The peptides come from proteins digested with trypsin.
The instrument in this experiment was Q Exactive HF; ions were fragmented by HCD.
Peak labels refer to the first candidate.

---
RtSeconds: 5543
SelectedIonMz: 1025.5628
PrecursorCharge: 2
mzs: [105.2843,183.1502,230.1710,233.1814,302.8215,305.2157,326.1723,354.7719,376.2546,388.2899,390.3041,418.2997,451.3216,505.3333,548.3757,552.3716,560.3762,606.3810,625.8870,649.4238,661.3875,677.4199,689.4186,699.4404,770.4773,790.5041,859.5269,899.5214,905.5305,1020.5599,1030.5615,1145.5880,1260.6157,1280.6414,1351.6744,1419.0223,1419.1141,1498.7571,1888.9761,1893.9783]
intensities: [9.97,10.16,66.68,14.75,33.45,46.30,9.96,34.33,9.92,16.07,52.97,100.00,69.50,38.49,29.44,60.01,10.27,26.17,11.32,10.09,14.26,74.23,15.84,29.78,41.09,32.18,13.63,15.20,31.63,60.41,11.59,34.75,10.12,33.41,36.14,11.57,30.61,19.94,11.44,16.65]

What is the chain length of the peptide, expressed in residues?
Peptide length = 13 residues.

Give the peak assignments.
305.2157 tag ion, 390.3041 a1, 418.2997 b1, 451.3216 y1, 505.3333 b2, 552.3716 y2, 606.3810 b3, 649.4238 a4, 677.4199 b4, 699.4404 y3, 770.4773 y4, 790.5041 b5, 899.5214 y5, 905.5305 b6, 1020.5599 b7, 1030.5615 y6, 1145.5880 y7, 1260.6157 y8, 1280.6414 b9, 1351.6744 b10, 1498.7571 b11

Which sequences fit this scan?
1. (tmtpro)-ISTAIDDMEAFTK(tmtpro) (firm)

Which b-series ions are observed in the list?
b1, b2, b3, b4, b5, b6, b7, b9, b10 and b11.

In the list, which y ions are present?
y1, y2, y3, y4, y5, y6, y7 and y8.

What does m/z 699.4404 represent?
That peak, m/z 699.4404, is y3: the last 3 residues (FTK), charge 1+.

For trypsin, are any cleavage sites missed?
Missed sites: 0.